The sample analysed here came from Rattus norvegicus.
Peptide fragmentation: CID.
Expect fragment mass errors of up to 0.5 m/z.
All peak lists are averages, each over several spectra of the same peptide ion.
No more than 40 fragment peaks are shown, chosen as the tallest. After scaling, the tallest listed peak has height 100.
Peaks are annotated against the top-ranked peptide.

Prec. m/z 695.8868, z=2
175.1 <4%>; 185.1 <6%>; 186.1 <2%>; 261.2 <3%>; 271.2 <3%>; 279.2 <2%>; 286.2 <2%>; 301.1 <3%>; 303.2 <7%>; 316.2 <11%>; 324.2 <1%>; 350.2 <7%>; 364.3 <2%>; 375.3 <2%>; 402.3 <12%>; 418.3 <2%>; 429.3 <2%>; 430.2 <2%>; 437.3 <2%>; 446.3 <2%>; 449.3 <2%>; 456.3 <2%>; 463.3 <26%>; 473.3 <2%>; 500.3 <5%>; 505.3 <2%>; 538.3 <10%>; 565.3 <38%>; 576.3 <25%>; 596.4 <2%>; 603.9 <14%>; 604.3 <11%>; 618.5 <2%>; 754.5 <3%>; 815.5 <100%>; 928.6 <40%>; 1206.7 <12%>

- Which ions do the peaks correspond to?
  175.1: y1+ +R
303.2: y2+ +Q
402.3: y3+ +V
565.3: y4+ +Y
815.5: y6+ +IH
928.6: y7+ +L
538.3: y8++ +F
1206.7: y9+ +M
603.9: y9++
185.1: b2+ +LA
316.2: b3+ +M
463.3: b4+ +F
576.3: b5+ +L
286.2: y2-NH3+

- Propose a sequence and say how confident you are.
  LAMFLIHYVQR, 99%

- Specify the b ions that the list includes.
  b2, b3, b4 and b5.

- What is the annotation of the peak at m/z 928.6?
  Assignment for m/z 928.6: y7+, i.e. the last 7 residues (LIHYVQR), charge 1+.

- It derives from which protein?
  3-oxo-5-alpha-steroid 4-dehydrogenase 1 (Srd5a1, P24008), residues 88 to 98.